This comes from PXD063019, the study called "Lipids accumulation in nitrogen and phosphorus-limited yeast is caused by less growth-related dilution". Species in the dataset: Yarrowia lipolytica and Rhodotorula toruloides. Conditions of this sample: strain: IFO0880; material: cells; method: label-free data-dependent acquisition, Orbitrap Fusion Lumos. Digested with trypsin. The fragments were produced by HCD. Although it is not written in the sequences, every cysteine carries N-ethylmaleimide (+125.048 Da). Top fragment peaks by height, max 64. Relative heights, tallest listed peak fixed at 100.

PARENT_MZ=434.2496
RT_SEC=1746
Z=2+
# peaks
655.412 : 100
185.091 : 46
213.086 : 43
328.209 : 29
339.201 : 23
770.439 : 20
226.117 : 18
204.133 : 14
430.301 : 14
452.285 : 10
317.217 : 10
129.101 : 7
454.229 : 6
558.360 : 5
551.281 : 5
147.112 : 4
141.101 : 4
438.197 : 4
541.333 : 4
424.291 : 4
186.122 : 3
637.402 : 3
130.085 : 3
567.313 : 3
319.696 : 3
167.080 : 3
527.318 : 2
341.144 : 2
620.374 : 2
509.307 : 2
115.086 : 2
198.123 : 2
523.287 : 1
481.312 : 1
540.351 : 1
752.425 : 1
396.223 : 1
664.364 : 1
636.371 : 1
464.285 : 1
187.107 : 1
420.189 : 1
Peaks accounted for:
ion	m/z
y(1) +K	147.112
y(2) +G	204.133
y(3) +L	317.217
y(4) +L	430.301
y(5) +Q	558.360
y(6) +P	655.412
y(6)^2+	328.209
y(7) +D	770.439
b(2) +PD	213.086
b(4) +PQ	438.197
b(5) +L	551.281
b(6) +L	664.364
y(1)-H2O	129.101
y(1)-NH3	130.085
y(2)-H2O	186.122
y(2)-NH3	187.107
y(5)-NH3	541.333
y(6)-NH3^2+	319.696
y(7)-H2O	752.425
b(4)-H2O	420.189
a(2)	185.091
a(5)	523.287
a(6)	636.371
internal-PQ-CO	198.123
internal-PQ	226.117
internal-PQL	339.201
internal-DPQ	341.144
internal-PQLL	452.285
internal-DPQL	454.229
internal-PQLLG	509.307
Call: PDPQLLGK (prob. 0.99)
Matched intensity: 93%
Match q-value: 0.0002
Observed mass: 866.485 Da